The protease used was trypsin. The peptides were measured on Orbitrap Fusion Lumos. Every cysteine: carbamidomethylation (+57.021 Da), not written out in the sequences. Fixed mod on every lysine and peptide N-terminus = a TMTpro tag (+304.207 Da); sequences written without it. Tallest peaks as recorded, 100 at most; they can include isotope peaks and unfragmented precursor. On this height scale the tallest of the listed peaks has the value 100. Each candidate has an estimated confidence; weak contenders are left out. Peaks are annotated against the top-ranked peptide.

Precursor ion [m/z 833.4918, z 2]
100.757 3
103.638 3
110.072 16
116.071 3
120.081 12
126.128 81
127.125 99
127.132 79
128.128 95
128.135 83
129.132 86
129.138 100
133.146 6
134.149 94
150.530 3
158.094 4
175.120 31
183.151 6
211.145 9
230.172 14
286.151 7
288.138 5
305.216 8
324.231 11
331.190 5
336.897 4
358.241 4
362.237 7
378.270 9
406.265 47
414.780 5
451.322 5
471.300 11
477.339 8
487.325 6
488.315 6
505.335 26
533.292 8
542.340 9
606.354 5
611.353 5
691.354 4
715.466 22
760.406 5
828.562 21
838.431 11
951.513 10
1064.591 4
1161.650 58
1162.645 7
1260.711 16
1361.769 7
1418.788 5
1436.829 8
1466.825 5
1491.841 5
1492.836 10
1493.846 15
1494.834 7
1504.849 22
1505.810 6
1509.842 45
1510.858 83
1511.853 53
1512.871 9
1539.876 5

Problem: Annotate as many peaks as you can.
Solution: 175.120 is y1, 533.292 is y4, 691.354 is y6, 838.431 is y7, 951.513 is y8, 1064.591 is y9, 1161.650 is y10, 1260.711 is y11, 406.265 is b1, 505.335 is b2, 715.466 is b4, 828.562 is b5, 1491.841 is b11, 158.094 is y1-NH3, 286.151 is y2-NH3, 487.325 is b2-H2O, 378.270 is a1, 477.339 is a2, 183.151 is int(PL-CO), 211.145 is int(PL), 324.231 is int(PLL), 471.300 is int(PLLF), 542.340 is int(PLLFA), 120.081 is F immonium, 305.216 is tag ion, 126.128 is tag reporter, 127.125 is tag reporter, 127.132 is tag reporter, 128.128 is tag reporter, 128.135 is tag reporter, 129.132 is tag reporter, 129.138 is tag reporter, 133.146 is tag reporter, 134.149 is tag reporter, 1162.645 is y10 isotope

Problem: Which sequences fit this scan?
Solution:
1. TVPLLFASMVQR (99%)

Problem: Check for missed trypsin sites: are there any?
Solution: Missed sites: 0.

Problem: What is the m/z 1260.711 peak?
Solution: m/z 1260.711 is identified as y11, representing the last 11 residues (VPLLFASMVQR), charge 1+.